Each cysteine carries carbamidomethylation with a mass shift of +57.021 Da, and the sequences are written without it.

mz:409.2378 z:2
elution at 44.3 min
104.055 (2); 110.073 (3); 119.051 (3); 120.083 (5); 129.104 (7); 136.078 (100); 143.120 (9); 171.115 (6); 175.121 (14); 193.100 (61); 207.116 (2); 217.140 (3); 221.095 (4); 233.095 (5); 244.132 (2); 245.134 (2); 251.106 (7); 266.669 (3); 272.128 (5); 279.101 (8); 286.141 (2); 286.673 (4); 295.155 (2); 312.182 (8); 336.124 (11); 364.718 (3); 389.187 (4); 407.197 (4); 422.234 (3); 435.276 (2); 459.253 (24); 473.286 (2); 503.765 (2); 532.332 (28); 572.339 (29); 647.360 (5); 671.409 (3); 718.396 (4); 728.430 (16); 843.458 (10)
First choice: VADPFLR
Posterior probability: 99%
Chemical formula: C38H60N10O10
Bond coverage: 5 of 6
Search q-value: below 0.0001
Protein match: tRNA pseudouridine synthase A (truA, A0A2R7ZU35)
Position in protein: 122-128
Stretches of unproven order: F5-L6
Peak identities: 175.121 [y1], 435.276 [y3], 532.332 [y4], 266.669 [y4 2+], 647.360 [y5], 718.396 [y6], 171.115 [b2], 286.141 [b3], 143.120 [a2], 120.083 [immonium F]
Apparently also in the isolation window: GYYDGVIFHR, charge 3, m/z 409.54; its peaks: 221.095 [b2], 312.182 [y2], 459.253 [y3], 572.339 [y4], 671.409 [y5], 728.430 [y6], 843.458 [y7]

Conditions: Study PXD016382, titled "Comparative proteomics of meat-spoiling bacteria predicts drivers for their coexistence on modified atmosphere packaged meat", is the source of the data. Sample details: material: bacterial cells; medium: meat simulation medium; time: exponential growth phase. enzyme=trypsin. Note that the data were acquired on Q Exactive HF-X with HCD fragmentation.